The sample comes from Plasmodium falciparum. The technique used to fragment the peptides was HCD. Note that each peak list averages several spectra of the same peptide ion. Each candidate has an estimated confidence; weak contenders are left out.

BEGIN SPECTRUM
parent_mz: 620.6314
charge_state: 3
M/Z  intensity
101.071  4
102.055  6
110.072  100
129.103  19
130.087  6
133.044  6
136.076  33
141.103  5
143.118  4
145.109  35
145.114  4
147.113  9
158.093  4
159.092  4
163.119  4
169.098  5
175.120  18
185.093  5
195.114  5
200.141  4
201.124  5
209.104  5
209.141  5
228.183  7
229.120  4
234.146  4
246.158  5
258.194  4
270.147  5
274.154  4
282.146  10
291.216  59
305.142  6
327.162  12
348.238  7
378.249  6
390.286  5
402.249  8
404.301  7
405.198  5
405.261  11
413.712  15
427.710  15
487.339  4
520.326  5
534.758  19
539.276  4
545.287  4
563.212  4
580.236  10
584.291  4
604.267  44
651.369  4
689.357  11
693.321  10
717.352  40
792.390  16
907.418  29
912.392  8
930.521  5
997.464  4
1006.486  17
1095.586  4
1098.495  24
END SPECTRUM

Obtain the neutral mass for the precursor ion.
1858.872 Da = 3 × (m/z − 1.00728).

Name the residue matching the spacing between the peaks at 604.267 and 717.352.
The step is 113.085; leucine or isoleucine (L/I) has residue mass 113.084 and matches it.

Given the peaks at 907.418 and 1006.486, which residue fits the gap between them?
Here the gap is 99.068, a match for valine (V) with its residue mass of 99.068.

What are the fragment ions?
| m/z | ion |
|---|---|
| 175.120 | y1 |
| 580.236 | y4 |
| 693.321 | y5 |
| 792.390 | y6 |
| 907.418 | y7 |
| 1006.486 | y8 |
| 305.142 | b1 |
| 604.267 | b4 |
| 717.352 | b5 |
| 427.710 | b6++ |
| 534.758 | b8++ |
| 584.291 | b9++ |
| 158.093 | y1-NH3 |
| 563.212 | y4-NH3 |
| 689.357 | a5 |
| 101.071 | imm(Q) |
| 110.072 | imm(H) |
| 133.044 | imm(C(cam)) |
| 145.109 | cleaved tag |

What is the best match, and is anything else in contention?
[iTRAQ4plex]-C[Carbamidomethyl]QGNLHVDVIC[Carbamidomethyl]MNR
P(correct): 0.99
Next best: none

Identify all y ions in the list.
y1, y4, y5, y6, y7 and y8.